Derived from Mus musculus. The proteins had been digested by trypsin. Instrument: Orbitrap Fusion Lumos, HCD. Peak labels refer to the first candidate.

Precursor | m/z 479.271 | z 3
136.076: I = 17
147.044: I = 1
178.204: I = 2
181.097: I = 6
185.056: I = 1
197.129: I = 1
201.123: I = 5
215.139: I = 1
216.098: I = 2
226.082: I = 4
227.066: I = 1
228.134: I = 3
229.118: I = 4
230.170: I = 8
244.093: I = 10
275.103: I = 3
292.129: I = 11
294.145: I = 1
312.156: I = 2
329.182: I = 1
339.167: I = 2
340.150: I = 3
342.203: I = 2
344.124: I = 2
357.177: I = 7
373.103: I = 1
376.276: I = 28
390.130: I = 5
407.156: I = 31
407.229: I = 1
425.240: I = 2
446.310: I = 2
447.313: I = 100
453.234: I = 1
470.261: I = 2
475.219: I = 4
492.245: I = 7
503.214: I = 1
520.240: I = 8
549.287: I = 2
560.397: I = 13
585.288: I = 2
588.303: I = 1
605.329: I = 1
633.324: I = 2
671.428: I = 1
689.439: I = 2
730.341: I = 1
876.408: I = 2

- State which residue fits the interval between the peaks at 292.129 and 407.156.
  The gap equals 115.027 and corresponds to aspartate (D), which has a residue mass of 115.027.

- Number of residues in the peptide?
  Its length is 10 residues.

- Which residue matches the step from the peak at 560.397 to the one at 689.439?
  Taking the difference yields 129.042, in agreement with glutamate (E), residue mass 129.043.

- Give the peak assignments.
  376.276 y1 +K(+229.16), 447.313 y2 +A, 560.397 y3 +I, 689.439 y4 +E, 292.129 b2 +YQ, 407.156 b3 +D, 520.240 b4 +I, 633.324 b5 +L, 876.408 b7 +NE, 671.428 y4-H2O, 275.103 b2-NH3, 390.130 b3-NH3, 503.214 b4-NH3, 730.341 b6-NH3, 492.245 a4, 605.329 a5, 201.123 int DI-CO, 216.098 int QD-CO, 228.134 int LN, 229.118 int DI, 244.093 int QD, 342.203 int DIL, 357.177 int QDI, 470.261 int QDIL, 136.076 immonium Y, 230.170 tag ion

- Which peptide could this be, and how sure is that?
  YQDILNEIAK(+229.16), 99%